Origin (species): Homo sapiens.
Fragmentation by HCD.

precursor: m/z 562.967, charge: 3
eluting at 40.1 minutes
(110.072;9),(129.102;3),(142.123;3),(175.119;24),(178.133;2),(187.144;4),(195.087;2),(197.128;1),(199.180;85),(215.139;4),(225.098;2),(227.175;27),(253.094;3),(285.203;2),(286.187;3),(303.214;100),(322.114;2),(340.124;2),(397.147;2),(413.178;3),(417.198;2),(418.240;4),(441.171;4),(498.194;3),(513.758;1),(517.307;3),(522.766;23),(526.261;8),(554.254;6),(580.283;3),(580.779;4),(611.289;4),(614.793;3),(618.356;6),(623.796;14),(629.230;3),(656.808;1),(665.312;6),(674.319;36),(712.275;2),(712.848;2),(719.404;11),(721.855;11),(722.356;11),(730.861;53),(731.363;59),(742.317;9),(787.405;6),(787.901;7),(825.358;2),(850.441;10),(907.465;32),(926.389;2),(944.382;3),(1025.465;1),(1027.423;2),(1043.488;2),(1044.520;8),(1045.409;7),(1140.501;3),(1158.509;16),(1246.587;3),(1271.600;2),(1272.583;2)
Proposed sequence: LIITSDHGMTTVDKR
Reliability: 0.99
Competing matches: none in contention
Chemical formula: C71H123N21O24S
Share of listed intensity explained: 88%
Bonds covered: 14 of 14
Fragment matches:
H immonium	110.072
y1	175.119
internal IT-CO	187.144
internal HG	195.087
internal IT-H2O	197.128
a2	199.180
internal IT	215.139
internal DH-CO	225.098
b2	227.175
internal DH	253.094
y2-H2O	285.203
y2-NH3	286.187
y2	303.214
internal SDH-H2O	322.114
internal SDH	340.124
internal SDHG	397.147
internal ITSD	417.198
y3	418.240
internal TSDH	441.171
y9-H2O++	513.758
y4	517.307
y9++	522.766
b10-H2O++	526.261
y10++	580.283
y10++ 13C	580.779
y11-H2O++	614.793
y5	618.356
y11++	623.796
y12-H2O++	665.312
y12++	674.319
y6	719.404
y13-H2O++	721.855
y13-H2O++ 13C	722.356
y13++	730.861
y13++ 13C	731.363
y14++	787.405
y14++ 13C	787.901
y7	850.441
y8	907.465
y9	1044.520
y11	1246.587